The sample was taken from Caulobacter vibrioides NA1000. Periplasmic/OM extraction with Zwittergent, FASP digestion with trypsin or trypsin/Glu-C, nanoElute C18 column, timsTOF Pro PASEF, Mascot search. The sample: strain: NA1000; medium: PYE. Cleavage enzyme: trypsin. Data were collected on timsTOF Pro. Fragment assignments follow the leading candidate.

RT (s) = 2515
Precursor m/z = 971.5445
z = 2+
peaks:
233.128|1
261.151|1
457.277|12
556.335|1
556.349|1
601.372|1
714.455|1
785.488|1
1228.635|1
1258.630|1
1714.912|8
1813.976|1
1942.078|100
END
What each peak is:
1942.078  precursor
457.277  y4
1714.912  y16
1813.976  y17
714.455  b6
601.372  b5
1228.635  y12
261.151  y2
556.349  y5
785.488  b7
Best candidate: KVPYLLAADNAMVVPVNK
Probability correct: 90%
PTMs: none
Formula: C89H148N22O24S
Monoisotopic mass: 1941.0758 Da
Mass error: -0.7 ppm
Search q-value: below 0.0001
Protein: Cytochrome c oxidase subunit 2 (coxB, A0A0H3CF54)
Residues: 173-190
Measured neutral mass: 1941.074 Da